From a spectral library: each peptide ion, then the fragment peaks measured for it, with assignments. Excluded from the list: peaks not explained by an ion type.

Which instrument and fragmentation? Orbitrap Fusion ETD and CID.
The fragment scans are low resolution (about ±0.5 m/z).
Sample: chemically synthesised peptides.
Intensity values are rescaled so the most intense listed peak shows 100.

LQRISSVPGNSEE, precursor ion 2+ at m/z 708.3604
511.35 Th, 3 = b4
598.37 Th, 2 = b5
599.48 Th, 1 = b5 13C
614.30 Th, 2 = y6-H2O
615.24 Th, 3 = y6-NH3
632.26 Th, 92 = y6
633.25 Th, 21 = y6 13C
685.49 Th, 5 = b6
699.12 Th, 14 = precursor-H2O++
731.31 Th, 3 = y7
732.39 Th, 1 = y7 13C
784.45 Th, 100 = b7
785.47 Th, 32 = b7 13C
1052.53 Th, 2 = b10
1053.57 Th, 1 = b10 13C
Confidence: 99%